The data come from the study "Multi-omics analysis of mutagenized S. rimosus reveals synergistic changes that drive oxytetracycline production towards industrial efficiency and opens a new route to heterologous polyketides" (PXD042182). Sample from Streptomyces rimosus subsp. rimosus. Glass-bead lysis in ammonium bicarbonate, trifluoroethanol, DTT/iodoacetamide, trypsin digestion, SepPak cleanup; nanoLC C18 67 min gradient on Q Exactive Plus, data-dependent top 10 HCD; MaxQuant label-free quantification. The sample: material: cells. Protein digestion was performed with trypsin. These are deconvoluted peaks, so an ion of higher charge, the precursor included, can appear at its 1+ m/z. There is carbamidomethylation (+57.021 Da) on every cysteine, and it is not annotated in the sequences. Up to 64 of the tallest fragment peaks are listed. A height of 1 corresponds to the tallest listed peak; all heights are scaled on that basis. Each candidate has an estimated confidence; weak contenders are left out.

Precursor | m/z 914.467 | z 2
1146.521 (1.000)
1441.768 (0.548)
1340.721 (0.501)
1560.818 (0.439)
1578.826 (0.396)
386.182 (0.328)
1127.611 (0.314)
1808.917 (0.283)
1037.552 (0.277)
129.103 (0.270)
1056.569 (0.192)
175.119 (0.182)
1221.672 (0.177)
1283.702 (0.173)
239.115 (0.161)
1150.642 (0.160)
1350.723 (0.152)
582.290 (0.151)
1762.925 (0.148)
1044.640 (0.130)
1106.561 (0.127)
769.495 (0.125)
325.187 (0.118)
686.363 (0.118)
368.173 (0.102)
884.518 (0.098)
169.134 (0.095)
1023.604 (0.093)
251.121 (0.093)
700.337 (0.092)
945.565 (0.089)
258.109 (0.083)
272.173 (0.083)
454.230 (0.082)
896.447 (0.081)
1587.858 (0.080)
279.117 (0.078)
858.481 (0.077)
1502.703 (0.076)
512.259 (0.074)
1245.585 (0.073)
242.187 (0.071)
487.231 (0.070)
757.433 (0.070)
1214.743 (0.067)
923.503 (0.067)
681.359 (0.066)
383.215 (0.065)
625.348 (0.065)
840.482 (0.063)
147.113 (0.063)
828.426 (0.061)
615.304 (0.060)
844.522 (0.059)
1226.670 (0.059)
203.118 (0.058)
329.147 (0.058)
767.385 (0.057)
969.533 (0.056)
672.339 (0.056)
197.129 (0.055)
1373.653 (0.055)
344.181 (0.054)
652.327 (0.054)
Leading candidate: FMAQEAINNALIEHAR
Probability: 90%
Theoretical neutral mass: 1826.9098 Da; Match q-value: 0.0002; Species: Streptomyces rimosus; Measured neutral mass: 1826.919 Da
Marked peaks: 1037.552 = y9; 175.119 = y1; 1221.672 = y11; 1150.642 = y10; 1350.723 = y12; 251.121 = a2; 279.117 = b2; 512.259 = y4; 923.503 = y8; 383.215 = y3; 625.348 = y5
Probable second peptide in the scan: TFHTGGVAGDDITLGLPR, charge 2, m/z 913.97; its peaks: 272.173 = y2; 386.182 = b3; 487.231 = b4; 769.495 = y7; 884.518 = y8; 1056.569 = y10; 1127.611 = y11; 1226.670 = y12; 1283.702 = y13; 1340.721 = y14; 1441.768 = y15; 1578.826 = y16